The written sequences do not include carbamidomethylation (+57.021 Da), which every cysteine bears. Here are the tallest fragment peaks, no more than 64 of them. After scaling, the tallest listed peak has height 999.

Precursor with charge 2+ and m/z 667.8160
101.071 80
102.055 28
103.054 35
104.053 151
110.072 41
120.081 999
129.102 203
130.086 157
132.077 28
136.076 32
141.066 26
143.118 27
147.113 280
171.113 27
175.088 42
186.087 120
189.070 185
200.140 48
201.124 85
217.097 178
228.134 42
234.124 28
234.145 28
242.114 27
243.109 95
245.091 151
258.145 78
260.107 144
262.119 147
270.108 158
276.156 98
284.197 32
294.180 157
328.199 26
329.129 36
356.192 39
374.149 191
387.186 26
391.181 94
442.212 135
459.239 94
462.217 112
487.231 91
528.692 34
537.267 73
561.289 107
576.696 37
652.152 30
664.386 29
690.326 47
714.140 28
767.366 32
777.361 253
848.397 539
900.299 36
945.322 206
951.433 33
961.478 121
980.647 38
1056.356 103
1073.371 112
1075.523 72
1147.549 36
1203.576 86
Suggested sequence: MGANIASEVADEK
P(correct): 99%
Formula: C54H91N15O22S
Calculated monoisotopic mass: 1333.6184 Da
Explained intensity: 52%
Cleavages seen: 12 of 12
From protein: Glycerol-3-phosphate dehydrogenase [NAD(+)], cytoplasmic (GPD1, P21695)
Position in protein: 148-160
Neutral mass: 1333.617 Da
Fragment assignments:
- y1, 147.113
- y2, 276.156
- y3, 391.181
- y4, 462.217
- y5, 561.289
- y6, 690.326
- y7, 777.361
- y8, 848.397
- y9, 961.478
- y10, 1075.523
- y12, 1203.576
- b2, 189.070
- b3, 260.107
- b4, 374.149
- b5, 487.231
- y1-H2O, 129.102
- y1-NH3, 130.086
- y2-H2O, 258.145
- a5, 459.239
- internal VA-CO, 143.118
- internal VA, 171.113
- internal AN, 186.087
- internal NI-CO, 200.140
- internal NI, 228.134
- internal GAN, 243.109
- internal GANI, 356.192
- internal ASEV, 387.186
- E immonium, 102.055
- M immonium, 104.053

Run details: Sample organism: Homo sapiens. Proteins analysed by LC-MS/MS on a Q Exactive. Recorded for this sample: method: Q Exactive, LC-MS/MS. Fragmentation was done with HCD.